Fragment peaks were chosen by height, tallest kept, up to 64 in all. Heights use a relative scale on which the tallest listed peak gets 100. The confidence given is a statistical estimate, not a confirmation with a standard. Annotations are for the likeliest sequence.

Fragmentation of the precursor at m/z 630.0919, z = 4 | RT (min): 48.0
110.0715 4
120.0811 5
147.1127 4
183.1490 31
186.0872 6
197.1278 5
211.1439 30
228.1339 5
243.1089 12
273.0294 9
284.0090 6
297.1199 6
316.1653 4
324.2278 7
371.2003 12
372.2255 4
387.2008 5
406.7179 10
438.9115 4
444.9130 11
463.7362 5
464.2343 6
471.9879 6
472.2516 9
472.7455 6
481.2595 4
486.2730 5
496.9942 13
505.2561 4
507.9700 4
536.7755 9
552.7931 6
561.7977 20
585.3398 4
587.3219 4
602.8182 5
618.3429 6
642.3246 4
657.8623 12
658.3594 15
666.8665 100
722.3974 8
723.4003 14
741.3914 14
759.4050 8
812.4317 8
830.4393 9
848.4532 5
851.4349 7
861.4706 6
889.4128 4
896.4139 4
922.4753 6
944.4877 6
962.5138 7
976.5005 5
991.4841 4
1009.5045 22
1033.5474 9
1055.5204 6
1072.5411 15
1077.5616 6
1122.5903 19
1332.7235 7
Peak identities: 147.1127 y1 +K, 371.2003 y3 +SH, 472.2516 y4 +T, 585.3398 y5 +L, 722.3974 y6 +H, 851.4349 y7 +E, 922.4753 y8 +A, 1009.5045 y9 +S, 505.2561 y9^2, 1122.5903 y10 +I, 561.7977 y10^2, 618.3429 y11^2 +I, 1332.7235 y12 +P, 666.8665 y12^2, 444.9130 y12^3, 723.4003 y13^2 +I, 197.1278 b2 +VP, 486.2730 b5 +FAA, 587.3219 b6 +T, 658.3594 b7 +A, 759.4050 b8 +T, 830.4393 b9 +A, 944.4877 b10 +N, 1072.5411 b11 +Q, 991.4841 y9-H2O, 552.7931 y10-H2O^2, 657.8623 y12-H2O^2, 741.3914 b8-H2O, 812.4317 b9-H2O, 1055.5204 b11-NH3, 183.1490 int. IP-CO, 186.0872 int. AN, 211.1439 int. IP, 243.1089 int. NQ, 316.1653 int. PFA, 324.2278 int. IPI, 387.2008 int. PFAA, 110.0715 Imm-H, 120.0811 Imm-F
Ranked matches:
1) VPFAATATANQIPIISAEHLTSHK [highly likely]
Monoisotopic mass: 2516.3387 Da
Precursor mass error: -0.1 ppm
Share of listed intensity explained: 76%
Backbone bonds with an ion: 19 of 23
Precursor neutral mass: 2516.338 Da
Order not shown by the fragments: V1-P2, F3-A5, S22-H23

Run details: In terms of species, the sample is from Homo sapiens. How were the ions fragmented? By HCD.